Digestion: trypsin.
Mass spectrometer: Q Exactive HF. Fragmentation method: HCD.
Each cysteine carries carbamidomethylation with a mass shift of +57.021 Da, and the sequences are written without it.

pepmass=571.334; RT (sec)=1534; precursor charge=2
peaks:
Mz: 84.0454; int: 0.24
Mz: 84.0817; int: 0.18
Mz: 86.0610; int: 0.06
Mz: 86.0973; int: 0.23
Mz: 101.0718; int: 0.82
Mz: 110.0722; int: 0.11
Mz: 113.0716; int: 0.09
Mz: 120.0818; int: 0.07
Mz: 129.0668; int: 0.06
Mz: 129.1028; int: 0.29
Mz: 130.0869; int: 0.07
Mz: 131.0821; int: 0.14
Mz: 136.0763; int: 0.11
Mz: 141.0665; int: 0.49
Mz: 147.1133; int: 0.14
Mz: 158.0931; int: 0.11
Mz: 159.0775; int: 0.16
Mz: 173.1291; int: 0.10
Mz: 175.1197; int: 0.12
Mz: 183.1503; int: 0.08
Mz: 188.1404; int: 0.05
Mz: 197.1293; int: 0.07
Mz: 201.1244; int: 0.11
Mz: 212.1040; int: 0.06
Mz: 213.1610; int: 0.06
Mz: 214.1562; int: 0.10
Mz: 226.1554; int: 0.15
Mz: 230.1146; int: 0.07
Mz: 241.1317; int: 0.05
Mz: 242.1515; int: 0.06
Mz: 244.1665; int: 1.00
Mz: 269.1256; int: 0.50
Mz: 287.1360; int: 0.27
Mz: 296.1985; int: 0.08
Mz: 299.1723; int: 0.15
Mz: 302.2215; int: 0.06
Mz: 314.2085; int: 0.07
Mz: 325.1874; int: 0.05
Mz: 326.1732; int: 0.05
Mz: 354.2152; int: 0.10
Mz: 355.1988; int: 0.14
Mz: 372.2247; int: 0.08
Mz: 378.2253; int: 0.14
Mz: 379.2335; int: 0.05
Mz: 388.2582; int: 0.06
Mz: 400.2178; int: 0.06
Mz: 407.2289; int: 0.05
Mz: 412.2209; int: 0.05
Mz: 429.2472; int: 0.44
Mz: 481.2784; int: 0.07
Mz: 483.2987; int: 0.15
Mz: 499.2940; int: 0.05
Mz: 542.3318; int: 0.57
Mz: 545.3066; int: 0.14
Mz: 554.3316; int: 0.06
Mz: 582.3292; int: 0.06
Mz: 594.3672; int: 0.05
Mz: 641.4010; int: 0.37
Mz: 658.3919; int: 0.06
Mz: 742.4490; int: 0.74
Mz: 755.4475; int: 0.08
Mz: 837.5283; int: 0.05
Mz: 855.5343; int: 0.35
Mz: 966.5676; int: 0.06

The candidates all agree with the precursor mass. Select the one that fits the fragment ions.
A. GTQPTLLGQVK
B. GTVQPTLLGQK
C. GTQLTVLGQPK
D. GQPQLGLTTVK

GTQLTVLGQPK, choice C.

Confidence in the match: very high, 99%
Peak assignments: 84.0454 (Imm-Q-NH3) | 84.0817 (Imm-K-NH3) | 86.0973 (Imm-L/I) | 101.0718 (Imm-Q) | 129.1028 (y1-H2O) | 130.0869 (y1-NH3) | 131.0821 (a2) | 141.0665 (b2-H2O) | 147.1133 (y1) | 159.0775 (b2) | 173.1291 (TV-CO internal) | 201.1244 (TV internal) | 212.1040 (TQ-H2O internal) | 213.1610 (VL internal) | 214.1562 (QL-CO internal) | 226.1554 (y2-H2O) | 230.1146 (TQ internal) | 242.1515 (QL internal) | 244.1665 (y2) | 269.1256 (b3-H2O) | 287.1360 (b3) | 296.1985 (LTV-H2O internal) | 299.1723 (LGQ internal) | 314.2085 (LTV internal) | 354.2152 (y3-H2O) | 355.1988 (y3-NH3) | 372.2247 (y3) | 400.2178 (b4) | 412.2209 (y4-NH3) | 429.2472 (y4) | 483.2987 (y9-H2O^2) | 542.3318 (y5) | 582.3292 (b6-H2O) | 641.4010 (y6) | 742.4490 (y7) | 837.5283 (y8-H2O) | 855.5343 (y8) | 966.5676 (y9-NH3)